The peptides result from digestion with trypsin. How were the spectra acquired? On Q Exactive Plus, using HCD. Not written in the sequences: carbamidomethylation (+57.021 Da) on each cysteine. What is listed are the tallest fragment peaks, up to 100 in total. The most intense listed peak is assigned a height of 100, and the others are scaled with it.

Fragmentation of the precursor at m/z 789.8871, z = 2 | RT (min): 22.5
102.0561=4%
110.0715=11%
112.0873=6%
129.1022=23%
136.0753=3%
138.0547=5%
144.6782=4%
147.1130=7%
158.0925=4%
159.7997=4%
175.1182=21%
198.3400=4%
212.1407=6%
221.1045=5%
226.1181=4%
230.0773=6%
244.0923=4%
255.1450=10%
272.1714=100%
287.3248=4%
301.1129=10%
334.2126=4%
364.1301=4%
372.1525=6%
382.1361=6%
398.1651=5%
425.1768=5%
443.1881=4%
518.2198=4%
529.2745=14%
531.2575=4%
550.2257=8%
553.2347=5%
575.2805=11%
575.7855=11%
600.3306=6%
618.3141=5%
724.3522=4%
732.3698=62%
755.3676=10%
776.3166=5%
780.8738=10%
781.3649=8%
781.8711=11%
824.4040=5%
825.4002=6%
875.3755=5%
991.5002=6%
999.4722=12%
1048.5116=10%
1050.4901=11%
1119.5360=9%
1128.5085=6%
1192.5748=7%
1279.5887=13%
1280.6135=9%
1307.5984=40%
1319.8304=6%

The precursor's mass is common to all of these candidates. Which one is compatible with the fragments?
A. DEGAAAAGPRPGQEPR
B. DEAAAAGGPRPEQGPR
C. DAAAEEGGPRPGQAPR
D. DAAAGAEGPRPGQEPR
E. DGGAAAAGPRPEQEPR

E, namely DGGAAAAGPRPEQEPR.

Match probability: 99%
Peak assignments: [(175.1182, "y1 +R"), (272.1714, "y2 +P"), (529.2745, "y4 +QE"), (755.3676, "y6 +PE"), (732.3698, "y15++"), (230.0773, "b3 +DGG"), (301.1129, "b4 +A"), (372.1525, "b5 +A"), (443.1881, "b6 +A"), (824.4040, "b10"), (1050.4901, "b12 +PE"), (1307.5984, "b14 +QE"), (158.0925, "y1-NH3"), (255.1450, "y2-NH3"), (991.5002, "y8-NH3"), (1048.5116, "y9-NH3"), (1119.5360, "y10-NH3"), (425.1768, "b6-H2O"), (553.2347, "b8-H2O"), (780.8738, "precursor-H2O++"), (781.3649, "precursor-NH3++"), (226.1181, "internal-AGP"), (102.0561, "E immonium"), (112.0873, "R-NH3 immonium"), (781.8711, "precursor-NH3++ isotope")]